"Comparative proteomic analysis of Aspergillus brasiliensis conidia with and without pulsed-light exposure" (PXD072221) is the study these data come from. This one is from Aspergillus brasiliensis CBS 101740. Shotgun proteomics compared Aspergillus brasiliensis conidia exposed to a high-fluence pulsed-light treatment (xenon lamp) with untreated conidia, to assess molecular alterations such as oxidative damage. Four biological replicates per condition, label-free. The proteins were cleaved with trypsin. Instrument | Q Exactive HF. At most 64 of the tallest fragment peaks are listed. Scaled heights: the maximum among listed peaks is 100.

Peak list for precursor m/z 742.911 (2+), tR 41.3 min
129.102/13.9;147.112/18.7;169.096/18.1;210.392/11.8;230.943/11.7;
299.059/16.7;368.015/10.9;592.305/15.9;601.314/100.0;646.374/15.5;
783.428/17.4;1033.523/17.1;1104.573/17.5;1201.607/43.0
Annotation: 147.112: y1 +K; 646.374: y6; 783.428: y7 +H; 1033.523: y9 +SY; 1104.573: y10 +A; 1201.607: y11 +P; 601.314: y11(2+); 129.102: y1-18; 592.305: y11-18(2+); 169.096: PA internal
Assignment: LGLPASYHEGLTVK, very likely, 90%
Modified residues: none; Chemical formula: C68H109N17O20; Calculated monoisotopic mass: 1483.8035 Da; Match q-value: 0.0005; From protein: Rieske domain-containing protein (ASPBRDRAFT_43625, A0A1L9UKJ0); Protein's organism: Aspergillus brasiliensis